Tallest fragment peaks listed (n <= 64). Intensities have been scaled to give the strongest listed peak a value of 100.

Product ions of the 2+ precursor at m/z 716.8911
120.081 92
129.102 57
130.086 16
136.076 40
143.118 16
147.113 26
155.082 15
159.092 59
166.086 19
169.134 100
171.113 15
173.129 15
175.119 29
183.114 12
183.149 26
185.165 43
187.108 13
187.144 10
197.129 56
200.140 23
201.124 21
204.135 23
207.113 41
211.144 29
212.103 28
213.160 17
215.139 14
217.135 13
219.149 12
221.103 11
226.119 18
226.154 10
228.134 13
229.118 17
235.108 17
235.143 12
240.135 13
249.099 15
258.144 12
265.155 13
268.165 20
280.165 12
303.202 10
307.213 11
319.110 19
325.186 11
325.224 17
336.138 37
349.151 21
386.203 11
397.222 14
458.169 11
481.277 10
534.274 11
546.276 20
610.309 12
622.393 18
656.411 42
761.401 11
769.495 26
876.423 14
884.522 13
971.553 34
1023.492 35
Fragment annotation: 120.081 = F immonium, 175.119 = y1, 207.113 = a2, 235.108 = b2, 349.151 = b3, 656.411 = y6, 769.495 = y7, 884.522 = y8, 971.553 = y9
Peptide: SFNISDIPVTAIR - 99%
Molecular formula: C64H105N17O20 | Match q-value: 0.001 | From protein: Dimethylglycine dehydrogenase, mitochondrial (Dmgdh, Q9DBT9) | Organism: Mus musculus | Precursor neutral mass: 1431.768 Da | Order not fixed by the main ion series: S1-F2, P8-I12

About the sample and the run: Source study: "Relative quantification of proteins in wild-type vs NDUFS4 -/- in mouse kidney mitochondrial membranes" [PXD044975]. Organism: Mus musculus. The study examines how loss of complex I subunit NDUFS4, in a mouse model of Leigh syndrome, affects complex I structure, assembly and function. This dataset gives label-free relative quantification of proteins in kidney mitochondrial membranes from wild-type and ndufs4 knockout littermates, with repeated injections of one sample per genotype. Kidney mitochondrial membranes (20 µg) digested with trypsin in 0.5% deoxycholate for 48 h; deoxycholate removed by ethyl acetate extraction; nano C18 reverse-phase LC, 84 min gradient; Q Exactive Plus, HCD top-10 DDA, label-free. Sample details: material: kidney mitochondrial membranes; genotype: wild type; health: healthy; time: age 4-5 weeks. Digestion: trypsin. Fragmentation technique: HCD.